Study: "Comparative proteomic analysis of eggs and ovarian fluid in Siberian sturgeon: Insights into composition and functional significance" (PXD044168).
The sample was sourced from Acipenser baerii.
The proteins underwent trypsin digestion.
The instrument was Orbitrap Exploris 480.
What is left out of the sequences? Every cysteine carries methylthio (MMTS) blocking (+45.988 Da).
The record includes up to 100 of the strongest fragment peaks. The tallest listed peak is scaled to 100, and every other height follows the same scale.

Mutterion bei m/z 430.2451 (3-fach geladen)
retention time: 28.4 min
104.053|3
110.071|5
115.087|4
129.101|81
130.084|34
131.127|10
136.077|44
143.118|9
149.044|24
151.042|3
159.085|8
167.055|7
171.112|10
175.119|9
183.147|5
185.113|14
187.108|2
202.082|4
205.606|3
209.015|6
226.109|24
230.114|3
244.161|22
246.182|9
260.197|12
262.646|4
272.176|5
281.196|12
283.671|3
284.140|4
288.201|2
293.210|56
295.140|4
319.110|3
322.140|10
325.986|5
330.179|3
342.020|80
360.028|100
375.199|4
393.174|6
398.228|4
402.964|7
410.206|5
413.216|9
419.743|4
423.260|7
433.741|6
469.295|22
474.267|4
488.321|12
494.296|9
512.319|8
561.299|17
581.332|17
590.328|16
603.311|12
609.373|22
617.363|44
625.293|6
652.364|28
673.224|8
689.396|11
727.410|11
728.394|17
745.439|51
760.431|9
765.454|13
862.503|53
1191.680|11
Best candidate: PSNKPLASAYIK [very high]
Mods: none | Calculated monoisotopic mass: 1287.7187 Da | Precursor error: -4.0 ppm | Intensity explained: 33% | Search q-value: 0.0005 | Neutral mass: 1287.713 Da | Specificity: one end was not made by the enzyme | Residues whose order the peaks leave open: S2-K4, I11-K12
Peak annotations: 260.197 y2; 423.260 y3; 494.296 y4; 581.332 y5; 652.364 y6; 765.454 y7; 862.503 y8; 1191.680 y11; 262.646 b5^2; 398.228 b8^2; 433.741 b9^2; 129.101 y1-H2O; 130.084 y1-NH3; 410.206 b4-NH3; 205.606 b4-NH3^2; 230.114 int ASA; 322.140 int SAY; 330.179 int SNK; 603.311 int PLASAY; 136.077 imm Y